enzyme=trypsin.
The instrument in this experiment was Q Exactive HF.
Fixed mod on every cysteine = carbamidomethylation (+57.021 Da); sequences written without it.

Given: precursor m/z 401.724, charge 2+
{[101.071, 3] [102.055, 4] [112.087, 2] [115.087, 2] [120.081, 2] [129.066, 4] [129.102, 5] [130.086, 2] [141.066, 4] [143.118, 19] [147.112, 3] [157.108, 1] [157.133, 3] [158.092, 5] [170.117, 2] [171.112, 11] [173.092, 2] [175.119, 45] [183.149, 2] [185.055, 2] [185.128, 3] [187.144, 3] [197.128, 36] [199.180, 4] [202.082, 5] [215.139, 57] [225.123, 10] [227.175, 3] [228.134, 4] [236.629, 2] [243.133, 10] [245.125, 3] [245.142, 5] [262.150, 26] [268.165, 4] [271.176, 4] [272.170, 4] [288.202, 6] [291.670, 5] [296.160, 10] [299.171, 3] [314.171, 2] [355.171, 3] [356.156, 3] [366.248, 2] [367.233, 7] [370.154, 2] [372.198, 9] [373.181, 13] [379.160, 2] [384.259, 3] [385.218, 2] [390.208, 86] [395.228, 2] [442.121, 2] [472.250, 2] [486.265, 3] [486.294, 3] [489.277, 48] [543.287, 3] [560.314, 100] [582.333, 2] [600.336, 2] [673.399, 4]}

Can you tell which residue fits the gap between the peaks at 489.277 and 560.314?
Gap: 71.037 | Match: alanine (A) | Residue mass: 71.037

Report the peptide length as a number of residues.
Its length is 7 residues.

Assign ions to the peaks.
Q immonium = 101.071; a(1) = 102.055; R-NH3 immonium = 112.087; internal-AV-CO = 143.118; y(1)-H2O = 157.108; internal-LA-CO = 157.133; y(1)-NH3 = 158.092; internal-AV = 171.112; y(1) = 175.119; internal-LA = 185.128; a(2) = 215.139; b(2)-H2O = 225.123; internal-VQ = 228.134; y(4)-NH3^2 = 236.629; b(2) = 243.133; y(2)-NH3 = 245.125; y(4)^2 = 245.142; y(2) = 262.150; b(3)-H2O = 296.160; internal-AVQ = 299.171; b(3) = 314.171; y(3)-H2O = 372.198; y(3)-NH3 = 373.181; y(3) = 390.208; b(4)-H2O = 395.228; y(4)-NH3 = 472.250; y(4) = 489.277; y(5)-NH3 = 543.287; y(5) = 560.314; y(6) = 673.399

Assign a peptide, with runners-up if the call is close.
ELAVQSR
Confidence: 99%

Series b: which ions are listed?
b2 and b3.

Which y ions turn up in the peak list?
y1, y2, y3, y4, y5 and y6.

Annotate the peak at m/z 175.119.
m/z 175.119 = y(1); the last residue (R), charge 1+.